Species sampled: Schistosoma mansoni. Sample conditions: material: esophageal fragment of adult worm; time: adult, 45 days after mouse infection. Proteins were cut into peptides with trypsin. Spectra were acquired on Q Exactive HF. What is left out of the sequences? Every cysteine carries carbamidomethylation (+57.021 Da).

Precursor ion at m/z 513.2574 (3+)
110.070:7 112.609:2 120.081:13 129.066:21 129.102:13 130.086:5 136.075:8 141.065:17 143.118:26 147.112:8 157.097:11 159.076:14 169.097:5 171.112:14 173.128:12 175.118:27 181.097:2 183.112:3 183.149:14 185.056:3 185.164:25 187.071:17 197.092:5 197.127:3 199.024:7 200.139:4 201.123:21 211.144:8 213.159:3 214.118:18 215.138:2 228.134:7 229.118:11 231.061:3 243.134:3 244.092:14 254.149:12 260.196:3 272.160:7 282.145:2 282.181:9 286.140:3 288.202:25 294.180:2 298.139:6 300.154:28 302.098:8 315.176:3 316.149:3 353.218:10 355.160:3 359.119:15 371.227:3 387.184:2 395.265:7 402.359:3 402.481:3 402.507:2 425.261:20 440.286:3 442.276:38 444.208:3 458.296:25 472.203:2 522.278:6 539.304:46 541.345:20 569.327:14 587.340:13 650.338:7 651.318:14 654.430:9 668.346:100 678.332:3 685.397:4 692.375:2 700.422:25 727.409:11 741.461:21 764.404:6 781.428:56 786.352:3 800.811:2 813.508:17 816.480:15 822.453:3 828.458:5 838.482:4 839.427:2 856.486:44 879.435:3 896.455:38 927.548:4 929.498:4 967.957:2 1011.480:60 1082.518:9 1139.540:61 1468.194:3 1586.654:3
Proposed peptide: ADLVGADDIENHLR
Match confidence: 0.99
Lower-ranked matches: n/a
Mods: none
Formula: C64H104N20O24
Monoisotopic mass: 1536.7532 Da
Precursor mass error: -1.9 ppm
Explained intensity: 56%
Bonds covered: 12 of 13
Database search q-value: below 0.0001
Organism: Schistosoma mansoni
Neutral mass: 1536.750 Da
Order taken from the database: A1-D2
Peak identities: 668.346 y5, 1139.540 y10, 1011.480 y8, 781.428 y6, 539.304 y4, 896.455 y7, 300.154 b3, 175.118 y1, 288.202 y2, 185.164 int LV-28, 201.123 int DL-28, 129.066 int GA, 425.261 y3, 187.071 b2, 359.119 int GADD, 651.318 y5-17, 244.092 int EN, 159.076 a2, 129.102 int VG-28, 229.118 int DL, 157.097 int VG, 1082.518 y9, 302.098 int ADD, 272.160 a3, 650.338 y5-18, 110.070 imm H, 228.134 int VGA, 764.404 y6-17, 522.278 y4-17, 231.061 int DD, 879.435 y7-17, 213.159 int LV, 243.134 int IE, 282.145 b3-18, 215.138 int IE-28, 472.203 int DIEN
Looks chimeric with: VNLLEPTIK/2 at m/z 513.81, with 147.112 y1, 214.118 b2, 260.196 y2, 440.286 b4, 458.296 y4, 569.327 b5, 587.340 y5, 700.422 y6, 813.508 y7, 927.548 y8